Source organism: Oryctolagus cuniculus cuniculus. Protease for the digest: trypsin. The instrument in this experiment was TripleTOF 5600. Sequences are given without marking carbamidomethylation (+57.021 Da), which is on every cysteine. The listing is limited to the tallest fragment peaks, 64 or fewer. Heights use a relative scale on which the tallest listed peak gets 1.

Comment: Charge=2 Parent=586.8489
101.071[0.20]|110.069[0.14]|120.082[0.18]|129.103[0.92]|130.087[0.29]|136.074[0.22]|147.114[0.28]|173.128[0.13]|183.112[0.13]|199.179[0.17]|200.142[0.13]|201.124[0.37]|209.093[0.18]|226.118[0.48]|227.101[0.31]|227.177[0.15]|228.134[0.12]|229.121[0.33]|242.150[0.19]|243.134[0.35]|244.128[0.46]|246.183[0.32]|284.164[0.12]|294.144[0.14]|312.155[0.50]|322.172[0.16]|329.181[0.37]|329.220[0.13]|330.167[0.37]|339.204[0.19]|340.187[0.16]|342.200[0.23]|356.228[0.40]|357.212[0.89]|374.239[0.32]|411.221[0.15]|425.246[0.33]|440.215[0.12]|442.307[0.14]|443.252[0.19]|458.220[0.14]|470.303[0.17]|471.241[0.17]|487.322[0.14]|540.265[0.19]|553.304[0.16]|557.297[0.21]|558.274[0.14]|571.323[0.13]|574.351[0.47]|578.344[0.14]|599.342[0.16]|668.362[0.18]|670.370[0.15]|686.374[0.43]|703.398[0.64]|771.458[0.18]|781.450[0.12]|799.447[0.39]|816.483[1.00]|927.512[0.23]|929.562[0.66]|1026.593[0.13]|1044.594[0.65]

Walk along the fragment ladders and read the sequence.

The uncharged mass of the precursor at m/z 586.8489 (2+) is 1171.683 Da.

y-ion series, C-terminus onward, starting at 19.018 (water plus a proton):
y1 147.114: +128.096 = K
y2 246.183: +99.069 = V
y3 374.239: +128.056 = Q
y4 487.322: +113.083 = L/I
y5 574.351: +87.029 = S
y6 703.398: +129.047 = E
y7 816.483: +113.085 = L/I
y8 929.562: +113.079 = L/I
y9 1044.594: +115.032 = D
Going from the last y ion to the whole peptide (MH+): 128.10 = K

Start at 1.007 (a proton) and follow the b series from the N-terminus:
b2 244.128: +243.121 = a gap (could be D + K, or G + W, or R + S, in either order)
b3 357.212: +113.084 = L/I
b4 470.303: +113.091 = L/I
b5 599.342: +129.039 = E
b6 686.374: +87.032 = S
b7 799.447: +113.073 = L/I
b8 927.512: +128.065 = Q
b9 1026.593: +99.081 = V
From the last b ion to the whole peptide (MH+, less water): 128.09 = K

Result: KDILESIQVK, 1171.681 Da (calculated). The masses do not tell L from I, so that choice is not read from the ladders.

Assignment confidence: very high, 99%
Labelled peaks: {"101.07": "imm(Q)", "129.10": "y1-H2O", "130.09": "y1-NH3", "147.11": "y1", "173.13": "internal SI-CO", "183.11": "internal SI-H2O", "199.18": "internal IL-CO", "201.12": "internal SI", "226.12": "b2-H2O", "227.10": "b2-NH3", "227.18": "internal IL", "228.13": "internal QV", "242.15": "internal IQ", "243.13": "internal LE", "244.13": "b2", "246.18": "y2", "312.16": "internal LES-H2O", "329.18": "internal SIQ", "329.22": "a3", "330.17": "internal LES", "339.20": "b3-H2O", "340.19": "b3-NH3", "342.20": "internal DIL", "356.23": "y3-H2O", "357.21": "b3", "374.24": "y3", "443.25": "internal ILES", "470.30": "b4", "487.32": "y4", "574.35": "y5", "578.34": "precursor-NH3++", "599.34": "b5", "668.36": "b6-H2O", "686.37": "b6", "703.40": "y6", "771.46": "a7", "781.45": "b7-H2O", "799.45": "b7", "816.48": "y7", "927.51": "b8", "929.56": "y8", "1026.59": "b9", "1044.59": "y9"}